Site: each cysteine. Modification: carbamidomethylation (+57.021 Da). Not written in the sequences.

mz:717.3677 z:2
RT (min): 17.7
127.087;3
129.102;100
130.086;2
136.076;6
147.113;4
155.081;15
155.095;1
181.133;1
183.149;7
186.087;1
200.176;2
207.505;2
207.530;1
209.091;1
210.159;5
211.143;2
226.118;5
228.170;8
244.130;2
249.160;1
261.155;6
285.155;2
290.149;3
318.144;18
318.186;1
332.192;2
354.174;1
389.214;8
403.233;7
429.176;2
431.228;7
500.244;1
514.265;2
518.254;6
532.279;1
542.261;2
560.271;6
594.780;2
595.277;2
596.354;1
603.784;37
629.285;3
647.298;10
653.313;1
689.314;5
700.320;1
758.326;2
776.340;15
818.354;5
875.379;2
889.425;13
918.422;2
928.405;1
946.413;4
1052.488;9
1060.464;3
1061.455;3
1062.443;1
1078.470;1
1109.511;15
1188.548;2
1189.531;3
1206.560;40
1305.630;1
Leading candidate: KVPGYLEEEGANK - very high
Modifications: none | Elemental formula: C63H100N16O22 | Precursor error: +0.7 ppm | Matched intensity: 85% | Backbone bonds with an ion: 12 of 12 | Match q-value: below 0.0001 | Neutral mass: 1432.721 Da
Peak identities:
  147.113 y1
  261.155 y2
  332.192 y3
  389.214 y4
  518.254 y5
  647.298 y6
  776.340 y7
  889.425 y8
  1052.488 y9
  1109.511 y10
  1206.560 y11
  603.784 y11++
  1305.630 y12
  653.313 y12++
  228.170 b2
  129.102 y1-H2O
  130.086 y1-NH3
  244.130 y2-NH3
  500.244 y5-H2O
  629.285 y6-H2O
  758.326 y7-H2O
  1188.548 y11-H2O
  1189.531 y11-NH3
  594.780 y11-H2O++
  595.277 y11-NH3++
  210.159 b2-H2O
  211.143 b2-NH3
  200.176 a2
  127.087 internal PG-CO
  155.081 internal PG
  186.087 internal AN
  318.144 internal PGY
  431.228 internal PGYL
  560.271 internal PGYLE
  689.314 internal PGYLEE
  136.076 immonium Y

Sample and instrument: enzyme=trypsin. Acquisition: HCD on Q Exactive.